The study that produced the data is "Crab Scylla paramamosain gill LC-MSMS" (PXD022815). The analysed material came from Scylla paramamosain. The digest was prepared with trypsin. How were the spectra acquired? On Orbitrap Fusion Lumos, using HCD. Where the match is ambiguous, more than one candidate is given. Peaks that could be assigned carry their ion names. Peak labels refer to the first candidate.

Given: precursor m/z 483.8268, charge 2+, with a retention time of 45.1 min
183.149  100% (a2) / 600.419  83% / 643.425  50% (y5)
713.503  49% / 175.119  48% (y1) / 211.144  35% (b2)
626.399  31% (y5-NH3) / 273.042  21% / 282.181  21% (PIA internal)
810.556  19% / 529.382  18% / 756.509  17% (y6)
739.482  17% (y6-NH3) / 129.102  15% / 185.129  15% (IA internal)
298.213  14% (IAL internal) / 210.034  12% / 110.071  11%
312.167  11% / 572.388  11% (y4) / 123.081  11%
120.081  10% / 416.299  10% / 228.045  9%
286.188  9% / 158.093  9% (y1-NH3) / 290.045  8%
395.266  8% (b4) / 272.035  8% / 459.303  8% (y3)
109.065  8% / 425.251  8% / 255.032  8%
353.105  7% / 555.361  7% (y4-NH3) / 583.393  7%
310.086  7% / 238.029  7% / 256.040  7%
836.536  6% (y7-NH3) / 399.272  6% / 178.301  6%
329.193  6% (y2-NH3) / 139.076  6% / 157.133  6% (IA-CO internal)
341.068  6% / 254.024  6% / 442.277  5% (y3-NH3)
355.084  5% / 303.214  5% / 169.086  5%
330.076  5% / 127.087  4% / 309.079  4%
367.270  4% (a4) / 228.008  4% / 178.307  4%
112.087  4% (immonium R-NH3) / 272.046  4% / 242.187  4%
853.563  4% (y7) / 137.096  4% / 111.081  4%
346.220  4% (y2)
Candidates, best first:
  IPIALLK[+43.0058]R [85%]
Calculated monoisotopic mass: 965.6386 Da
Error: +0.5 ppm
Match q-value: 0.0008
Source protein: Transferrin-like domain-containing protein (O3P69_000894, A0AAW0UVA1)
Location: 860-867
Taxon: Scylla paramamosain
Observed mass: 965.639 Da